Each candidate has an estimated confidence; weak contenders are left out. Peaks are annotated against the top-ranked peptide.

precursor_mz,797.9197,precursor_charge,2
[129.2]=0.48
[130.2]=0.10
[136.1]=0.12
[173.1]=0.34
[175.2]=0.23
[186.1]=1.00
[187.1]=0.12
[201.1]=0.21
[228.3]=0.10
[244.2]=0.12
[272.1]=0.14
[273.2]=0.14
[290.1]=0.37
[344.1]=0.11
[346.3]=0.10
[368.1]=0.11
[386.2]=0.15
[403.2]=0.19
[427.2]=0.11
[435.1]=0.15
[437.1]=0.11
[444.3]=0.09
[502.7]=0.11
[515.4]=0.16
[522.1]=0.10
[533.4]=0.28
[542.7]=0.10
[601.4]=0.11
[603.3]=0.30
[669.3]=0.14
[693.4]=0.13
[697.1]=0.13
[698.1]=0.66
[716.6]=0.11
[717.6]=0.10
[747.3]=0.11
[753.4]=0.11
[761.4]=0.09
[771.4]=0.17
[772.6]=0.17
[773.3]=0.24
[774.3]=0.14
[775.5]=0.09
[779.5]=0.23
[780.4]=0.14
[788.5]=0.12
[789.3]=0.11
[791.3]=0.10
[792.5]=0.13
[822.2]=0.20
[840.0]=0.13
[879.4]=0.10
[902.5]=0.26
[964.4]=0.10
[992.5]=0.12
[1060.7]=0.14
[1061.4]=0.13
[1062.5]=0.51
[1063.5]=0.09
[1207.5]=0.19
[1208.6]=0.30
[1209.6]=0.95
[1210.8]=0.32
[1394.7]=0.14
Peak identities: y1+ (175.2); y2+ (290.1); y3+ (403.2); y5+ (603.3); y7+ (773.3); y8+ (902.5); y9+ (1062.5); y10+ (1209.6); y11++ (669.3); y12+ (1394.7); y12++ (698.1); b2+ (201.1); b5+ (533.4); b6+ (693.4); b7+ (822.2); b8+ (879.4); b9+ (992.5); y2-H2O+ (272.1); b4-H2O+ (368.1); a2+ (173.1); b4+ or y3-NH3+ (386.2); y7+ M+1 (774.3); y9+ M+1 (1063.5); y10+ M+1 (1210.8)
Call: SLGKFC[Carbamidomethyl]EGLSILN[Deamidated]R, probability 98%
Modified residues: carbamidomethylation on C6 and deamidation on N13
Elemental formula: C69H115N19O22S
Theoretical neutral mass: 1593.8185 Da
Error: +4.0 ppm
Explained intensity: 50%
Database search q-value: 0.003
Neutral mass: 1593.825 Da

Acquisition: In terms of species, the sample is from Sus scrofa domesticus. The sample: strain: Duroc; material: seminal plasma extracellular vesicles; method: nano-LC C18, Orbitrap Fusion Lumos, positive mode, data-dependent acquisition. Enzyme used for proteolysis: trypsin. Fragmentation: HCD. Fragment m/z values are accurate only to about 0.5.